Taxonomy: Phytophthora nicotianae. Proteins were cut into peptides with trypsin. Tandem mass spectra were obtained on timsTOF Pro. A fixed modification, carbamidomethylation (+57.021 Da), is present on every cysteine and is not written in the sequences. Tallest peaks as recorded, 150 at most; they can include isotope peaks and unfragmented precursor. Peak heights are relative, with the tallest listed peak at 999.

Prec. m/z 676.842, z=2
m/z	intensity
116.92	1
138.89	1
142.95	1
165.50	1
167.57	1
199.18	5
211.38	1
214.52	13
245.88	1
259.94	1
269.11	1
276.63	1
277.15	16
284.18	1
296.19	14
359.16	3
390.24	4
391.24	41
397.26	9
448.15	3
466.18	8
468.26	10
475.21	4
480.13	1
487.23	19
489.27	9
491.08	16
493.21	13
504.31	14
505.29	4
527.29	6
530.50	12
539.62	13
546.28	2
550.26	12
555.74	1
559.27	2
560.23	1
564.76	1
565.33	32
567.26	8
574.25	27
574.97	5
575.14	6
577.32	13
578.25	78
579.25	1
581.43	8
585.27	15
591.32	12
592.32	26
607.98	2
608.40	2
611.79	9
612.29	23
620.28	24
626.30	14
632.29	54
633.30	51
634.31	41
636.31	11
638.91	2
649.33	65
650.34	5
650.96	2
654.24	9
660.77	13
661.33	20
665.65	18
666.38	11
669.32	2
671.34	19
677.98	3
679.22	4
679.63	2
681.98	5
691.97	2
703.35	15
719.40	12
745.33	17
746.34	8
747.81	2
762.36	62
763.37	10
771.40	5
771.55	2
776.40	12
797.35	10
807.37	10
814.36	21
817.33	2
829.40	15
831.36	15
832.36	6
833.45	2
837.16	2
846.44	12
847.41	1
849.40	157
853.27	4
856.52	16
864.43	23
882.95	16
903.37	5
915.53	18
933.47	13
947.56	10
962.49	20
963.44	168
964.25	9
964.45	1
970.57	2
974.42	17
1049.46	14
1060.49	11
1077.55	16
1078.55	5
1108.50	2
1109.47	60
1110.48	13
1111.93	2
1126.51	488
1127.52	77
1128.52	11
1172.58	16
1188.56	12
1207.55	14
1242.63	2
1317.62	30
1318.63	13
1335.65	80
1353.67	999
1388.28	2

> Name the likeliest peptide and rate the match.
LIYNSQGSVDEK
Conf.: almost certain

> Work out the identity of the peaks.
y10 at 1126.51 | y9 at 963.44 | y8 at 849.40 | y10 iso1 at 1127.52 | y7 at 762.36 | y10-NH3 at 1109.47 | b9 at 962.49 | y7-NH3 at 745.33 | y10-NH3 iso1 at 1110.48 | internal YNSQ at 493.21 | b5 at 591.32 | b7 at 776.40 | b11-H2O at 1188.56 | b10-NH3 at 1060.49 | y10 iso2 at 1128.52 | y7 iso1 at 763.37 | y11-NH3++ at 611.79 | y7-NH3 iso1 at 746.34 | a2 at 199.18 | b3 at 390.24 | y10-H2O at 1108.50 | y5-H2O at 559.27 | y9 iso1 at 964.45

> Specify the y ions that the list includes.
y7, y8, y9 and y10.

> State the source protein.
Interferon-induced guanylate-binding protein 1 (AM587_10006263, A0A0W8D1T1), residues 129 to 140 (not unique: other genes encoding it, 3).

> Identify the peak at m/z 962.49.
The ion at m/z 962.49 is b9, corresponding to the first 9 residues (LIYNSQGSV), charge 1+.